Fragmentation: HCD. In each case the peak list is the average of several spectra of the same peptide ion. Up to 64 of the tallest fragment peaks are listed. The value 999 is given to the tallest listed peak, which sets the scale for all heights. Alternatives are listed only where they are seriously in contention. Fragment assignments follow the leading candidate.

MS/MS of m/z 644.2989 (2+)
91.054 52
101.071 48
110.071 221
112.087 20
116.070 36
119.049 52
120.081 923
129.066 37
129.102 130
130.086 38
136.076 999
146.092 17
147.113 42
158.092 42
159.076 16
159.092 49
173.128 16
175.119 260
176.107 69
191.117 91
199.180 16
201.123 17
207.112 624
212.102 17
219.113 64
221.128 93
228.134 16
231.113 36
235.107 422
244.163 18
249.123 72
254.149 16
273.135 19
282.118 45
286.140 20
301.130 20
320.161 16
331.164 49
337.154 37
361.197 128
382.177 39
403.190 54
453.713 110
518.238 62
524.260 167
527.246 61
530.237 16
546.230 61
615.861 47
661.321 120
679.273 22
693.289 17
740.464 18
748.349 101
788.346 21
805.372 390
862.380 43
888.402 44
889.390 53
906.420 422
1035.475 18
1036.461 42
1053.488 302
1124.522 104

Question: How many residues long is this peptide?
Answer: Its length is 10 residues.

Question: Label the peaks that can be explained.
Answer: imm(H) = 110.071, imm(R-NH3) = 112.087, imm(F) = 120.081, imm(Y) = 136.076, y1-NH3+ = 158.092, internal TG = 159.076, imm(W) = 159.092, y1+ = 175.119, internal AF-CO = 191.117, a2+ = 207.112, internal AF = 219.113, internal FT-CO = 221.128, internal FT-H2O = 231.113, b2+ = 235.107, internal FT = 249.123, internal HY-CO = 273.135, internal GSH = 282.118, internal HY = 301.130, internal AFT = 320.161, y2+ = 361.197, b3+ = 382.177, y6++ = 403.190, y7++ = 453.713, y8-H2O++ = 518.238, y3+ = 524.260, y8++ = 527.246, y4+ = 661.321, y5+ = 748.349, y6-NH3+ = 788.346, y6+ = 805.372, y7-H2O+ = 888.402, y7-NH3+ = 889.390, y7+ = 906.420, y8-H2O+ = 1035.475, y8-NH3+ = 1036.461, y8+ = 1053.488, y9+ = 1124.522

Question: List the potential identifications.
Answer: YAFTGSHYWR
Conf.: very strong, 99%
Close rivals: -